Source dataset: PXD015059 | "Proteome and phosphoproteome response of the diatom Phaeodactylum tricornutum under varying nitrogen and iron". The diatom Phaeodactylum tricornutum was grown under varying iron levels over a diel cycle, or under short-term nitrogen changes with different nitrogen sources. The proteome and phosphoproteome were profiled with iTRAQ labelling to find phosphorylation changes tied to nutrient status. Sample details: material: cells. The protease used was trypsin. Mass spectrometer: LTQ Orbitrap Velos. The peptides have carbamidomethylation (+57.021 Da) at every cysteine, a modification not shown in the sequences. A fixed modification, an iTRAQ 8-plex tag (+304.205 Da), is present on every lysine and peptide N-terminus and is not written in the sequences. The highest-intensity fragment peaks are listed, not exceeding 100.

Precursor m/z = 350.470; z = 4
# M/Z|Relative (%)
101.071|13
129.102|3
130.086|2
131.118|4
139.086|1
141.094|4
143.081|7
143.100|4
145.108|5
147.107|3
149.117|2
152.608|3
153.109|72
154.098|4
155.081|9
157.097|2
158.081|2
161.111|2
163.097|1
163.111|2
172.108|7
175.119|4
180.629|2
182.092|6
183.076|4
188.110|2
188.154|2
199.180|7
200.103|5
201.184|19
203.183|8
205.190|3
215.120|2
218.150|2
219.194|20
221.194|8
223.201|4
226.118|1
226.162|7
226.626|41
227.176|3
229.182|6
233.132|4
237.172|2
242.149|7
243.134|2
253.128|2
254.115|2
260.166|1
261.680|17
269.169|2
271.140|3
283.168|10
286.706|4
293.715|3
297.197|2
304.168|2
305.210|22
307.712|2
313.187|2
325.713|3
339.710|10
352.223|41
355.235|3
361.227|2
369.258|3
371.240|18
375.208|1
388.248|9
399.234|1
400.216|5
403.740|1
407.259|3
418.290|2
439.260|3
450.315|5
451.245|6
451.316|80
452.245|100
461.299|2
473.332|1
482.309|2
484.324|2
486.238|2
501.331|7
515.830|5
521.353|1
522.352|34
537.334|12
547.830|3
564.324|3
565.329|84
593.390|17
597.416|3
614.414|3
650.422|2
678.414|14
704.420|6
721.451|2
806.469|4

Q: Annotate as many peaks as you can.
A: 451.32 y1 +K, 226.16 y1++, 522.35 y2 +A, 261.68 y2++, 593.39 y3 +A, 297.20 y3++, 721.45 y4 +Q, 361.23 y4++, 452.25 b1 +M(+15.99), 565.33 b2 +L, 678.41 b3 +L, 806.47 b4 +Q, 704.42 y4-NH3, 501.33 b2-CH4SO, 614.41 b3-CH4SO, 537.33 a2, 650.42 a3, 143.08 int. AA, 172.11 int. QA-CO, 199.18 int. LL-CO, 200.10 int. QA, 227.18 int. LL, 242.15 int. LQ, 271.14 int. QAA, 313.19 int. LQA, 355.24 int. LLQ, 101.07 imm Q, 305.21 tag ion

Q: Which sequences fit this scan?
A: M(+15.99)LLQAAK, probability 0.99